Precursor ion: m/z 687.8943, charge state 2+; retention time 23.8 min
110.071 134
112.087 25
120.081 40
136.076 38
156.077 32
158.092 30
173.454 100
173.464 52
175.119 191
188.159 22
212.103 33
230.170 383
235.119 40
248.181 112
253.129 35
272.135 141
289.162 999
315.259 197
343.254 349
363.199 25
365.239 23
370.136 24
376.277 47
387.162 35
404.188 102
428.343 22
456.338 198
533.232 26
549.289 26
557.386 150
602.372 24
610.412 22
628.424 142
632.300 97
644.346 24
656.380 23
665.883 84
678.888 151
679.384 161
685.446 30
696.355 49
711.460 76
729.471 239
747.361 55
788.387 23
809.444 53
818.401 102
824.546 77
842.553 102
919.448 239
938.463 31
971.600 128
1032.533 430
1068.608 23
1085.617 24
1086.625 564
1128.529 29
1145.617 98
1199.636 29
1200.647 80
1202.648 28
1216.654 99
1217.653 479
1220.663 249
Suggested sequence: (+229.16)-ILTATIEN(+0.98)NR, probability 0.99
Mods: a TMT 6/10/11-plex tag on the N-terminus and deamidation on N8; Matched intensity: 70%; Bonds covered: 9 of 9; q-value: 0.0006; Protein match: Keratin, type I cytoskeletal 13 (KRT13, P13646); Protein positions: 166-175; Organism: Homo sapiens; Observed mass: 1373.774 Da
Annotation: 175.12: y1, 289.16: y2, 404.19: y3, 533.23: y4, 747.36: y6, 818.40: y7, 919.45: y8, 1032.53: y9, 343.25: b1, 456.34: b2, 557.39: b3, 628.42: b4, 729.47: b5, 842.55: b6, 971.60: b7, 1086.63: b8, 158.09: y1-NH3, 272.14: y2-NH3, 387.16: y3-NH3, 610.41: b4-H2O, 711.46: b5-H2O, 824.55: b6-H2O, 1068.61: b8-H2O, 315.26: a1, 428.34: a2, 678.89: precursor-H2O^2, 679.38: precursor-NH3^2, 112.09: R-NH3 immonium, 230.17: tag ion

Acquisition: Species of origin: Homo sapiens. Sperm proteins digested with trypsin; label-free LC-MS/MS proteomics and analysis of lysine modifications (trimethyl, butyryl, propionyl, malonyl). Sample details: material: sperm from semen; clinical group: normal. The proteins underwent trypsin digestion. Spectra were acquired by HCD fragmentation; the instrument was Orbitrap Fusion.